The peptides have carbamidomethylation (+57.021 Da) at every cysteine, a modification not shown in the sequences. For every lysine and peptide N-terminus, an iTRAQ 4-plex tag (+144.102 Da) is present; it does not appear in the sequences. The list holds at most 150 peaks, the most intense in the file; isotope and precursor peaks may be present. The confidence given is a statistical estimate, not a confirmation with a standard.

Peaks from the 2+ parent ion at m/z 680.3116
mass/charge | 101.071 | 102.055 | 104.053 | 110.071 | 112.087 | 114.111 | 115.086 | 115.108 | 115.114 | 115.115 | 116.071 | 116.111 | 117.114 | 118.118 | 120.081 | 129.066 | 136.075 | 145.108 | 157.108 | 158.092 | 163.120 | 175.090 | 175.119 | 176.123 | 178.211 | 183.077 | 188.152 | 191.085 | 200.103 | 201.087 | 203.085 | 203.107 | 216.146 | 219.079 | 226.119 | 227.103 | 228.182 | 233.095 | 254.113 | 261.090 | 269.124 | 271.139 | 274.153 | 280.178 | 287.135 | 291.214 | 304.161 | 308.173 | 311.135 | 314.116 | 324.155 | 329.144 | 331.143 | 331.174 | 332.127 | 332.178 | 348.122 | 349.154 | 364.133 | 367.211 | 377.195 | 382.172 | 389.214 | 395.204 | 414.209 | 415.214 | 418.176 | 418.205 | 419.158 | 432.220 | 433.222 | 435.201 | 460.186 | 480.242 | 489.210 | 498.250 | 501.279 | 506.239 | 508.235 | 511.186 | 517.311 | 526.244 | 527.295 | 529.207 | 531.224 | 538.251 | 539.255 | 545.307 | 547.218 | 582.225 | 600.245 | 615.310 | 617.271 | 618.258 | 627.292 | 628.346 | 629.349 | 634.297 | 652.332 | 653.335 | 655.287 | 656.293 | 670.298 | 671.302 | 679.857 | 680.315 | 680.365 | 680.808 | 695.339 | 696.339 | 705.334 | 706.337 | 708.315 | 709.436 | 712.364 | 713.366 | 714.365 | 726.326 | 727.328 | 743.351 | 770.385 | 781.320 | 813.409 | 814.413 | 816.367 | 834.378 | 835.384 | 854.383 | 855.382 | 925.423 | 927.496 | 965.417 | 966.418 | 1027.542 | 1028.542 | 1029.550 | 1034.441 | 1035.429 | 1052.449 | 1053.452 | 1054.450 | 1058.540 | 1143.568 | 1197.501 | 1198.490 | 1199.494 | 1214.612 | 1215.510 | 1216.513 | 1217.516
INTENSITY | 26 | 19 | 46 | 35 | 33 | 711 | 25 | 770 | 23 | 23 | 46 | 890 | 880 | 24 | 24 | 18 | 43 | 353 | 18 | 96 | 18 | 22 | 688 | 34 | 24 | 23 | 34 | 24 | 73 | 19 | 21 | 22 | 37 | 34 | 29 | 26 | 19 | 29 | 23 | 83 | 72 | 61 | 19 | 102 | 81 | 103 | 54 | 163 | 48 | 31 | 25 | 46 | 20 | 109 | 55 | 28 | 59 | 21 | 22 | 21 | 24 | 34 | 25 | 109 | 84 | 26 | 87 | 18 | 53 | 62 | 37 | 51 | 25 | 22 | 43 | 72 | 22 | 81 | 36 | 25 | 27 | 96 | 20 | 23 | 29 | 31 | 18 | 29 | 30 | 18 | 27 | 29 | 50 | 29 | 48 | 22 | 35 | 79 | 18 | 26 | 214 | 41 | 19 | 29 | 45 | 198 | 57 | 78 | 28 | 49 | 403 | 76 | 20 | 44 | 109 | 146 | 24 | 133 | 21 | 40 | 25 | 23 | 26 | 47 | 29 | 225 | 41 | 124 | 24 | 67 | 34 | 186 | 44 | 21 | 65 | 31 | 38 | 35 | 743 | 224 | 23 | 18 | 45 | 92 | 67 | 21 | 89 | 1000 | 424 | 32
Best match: YSMEAQAMER (confidence 99%)
Elemental formula: C53[13C]3H90N15[15N]O19S2
Calculated monoisotopic mass: 1358.6081 Da
Precursor error: +0.4 ppm
Intensity explained: 69%
Protein's organism: Mus musculus
Stretches of unproven order: none
Peak annotations:
- 116.111: tag reporter
- 117.114: tag reporter
- 115.108: tag reporter
- 1052.449: y9
- 114.111: tag reporter
- 175.119: y1
- 705.334: y6
- 145.108: whole tag
- 834.378: y7
- 1053.452: y9 M+1
- 655.287: b4
- 680.315: precursor++
- 965.417: y8
- 308.173: b1
- 726.326: b5
- 854.383: b6
- 395.204: b2
- 280.178: a1
- 158.092: y1-NH3
- 526.244: b3
- 418.176: y3-NH3
- 261.090: internal-ME
- 287.135: y2-NH3
- 506.239: y4
- 634.297: y5
- 706.337: y6 M+1
- 200.103: internal-AQ
- 498.250: a3
- 925.423: b7
- 271.139: internal-AQA
- 348.122: internal-SME
- 332.127: internal-MEA
- 304.161: y2
- 419.158: internal-SMEA
- 435.201: y3
- 617.271: y5-NH3
- 311.135: internal-EAQ-H2O
- 627.292: a4
- 104.053: imm M
- 329.144: internal-EAQ
- 966.418: y8 M+1
- 136.075: imm Y
- 489.210: y4-NH3
- 656.293: b4 M+1
- 835.384: y7 M+1
- 1034.441: y9-H2O
- 508.235: b3-H2O
- 1035.429: y9-NH3
- 176.123: y1 M+1
- 219.079: internal-SM
- 112.087: imm R-NH3
- 314.116: internal-MEA-H2O
- 233.095: internal-ME-CO
- 671.302: precursor-H2O++
- 816.367: y7-H2O
- 101.071: imm Q
- 460.186: internal-MEAQ
- 855.382: b6 M+1
- 118.118: tag reporter M+1
- 191.085: internal-SM-CO
- 377.195: b2-H2O
- 115.115: tag reporter
- 1054.450: y9 M+2
- 115.114: tag reporter
- 183.077: internal-EA-H2O
- 175.090: internal-AM-CO
- 203.085: internal-AM
- 367.211: a2
- 727.328: b5 M+1
- 331.143: internal-QAM
- 708.315: b5-H2O
- 102.055: imm E
- 201.087: internal-EA
- 157.108: y1-H2O

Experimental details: This one is from Mus musculus. Protein cleavage by trypsin. The instrument in this experiment was Q Exactive.